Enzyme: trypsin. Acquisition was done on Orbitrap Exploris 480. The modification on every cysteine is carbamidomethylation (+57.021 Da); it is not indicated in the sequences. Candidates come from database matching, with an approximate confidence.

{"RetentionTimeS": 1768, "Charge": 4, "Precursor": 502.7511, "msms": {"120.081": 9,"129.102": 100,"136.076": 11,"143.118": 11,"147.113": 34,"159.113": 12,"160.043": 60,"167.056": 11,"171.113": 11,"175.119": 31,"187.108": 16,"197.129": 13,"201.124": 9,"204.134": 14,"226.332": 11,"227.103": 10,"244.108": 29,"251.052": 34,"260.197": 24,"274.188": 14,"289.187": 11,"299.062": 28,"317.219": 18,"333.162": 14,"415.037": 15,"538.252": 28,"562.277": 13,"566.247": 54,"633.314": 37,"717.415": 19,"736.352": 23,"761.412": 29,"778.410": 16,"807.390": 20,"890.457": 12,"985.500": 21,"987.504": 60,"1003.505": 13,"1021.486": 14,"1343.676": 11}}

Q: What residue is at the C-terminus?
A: It is arginine (R).

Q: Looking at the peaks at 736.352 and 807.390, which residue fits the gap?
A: The spacing of 71.038 matches alanine (A), whose residue mass is 71.037.

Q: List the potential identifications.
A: HYQHVAAVDPEKAQQMR
ID confidence: confident, 99%

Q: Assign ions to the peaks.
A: y1 +R 175.119, y4 +QQM 562.277, y5 +A 633.314, y6 +K 761.412, y7 +E 890.457, y8 +P 987.504, y12 1343.676, b4 566.247, b5^2 +V 333.162, b6 +A 736.352, b7 +A 807.390, b9 +VD 1021.486, a4 538.252, imm(Y) 136.076

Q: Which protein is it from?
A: Amyloid beta precursor like protein 1 (Aplp1, A6J9X4), residues 434 to 450.

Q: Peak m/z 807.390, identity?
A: m/z 807.390 is b7: the first 7 residues (HYQHVAA), charge 1+.

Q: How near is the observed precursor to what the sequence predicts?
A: Error +0.4 ppm vs. calculated m/z 502.7509.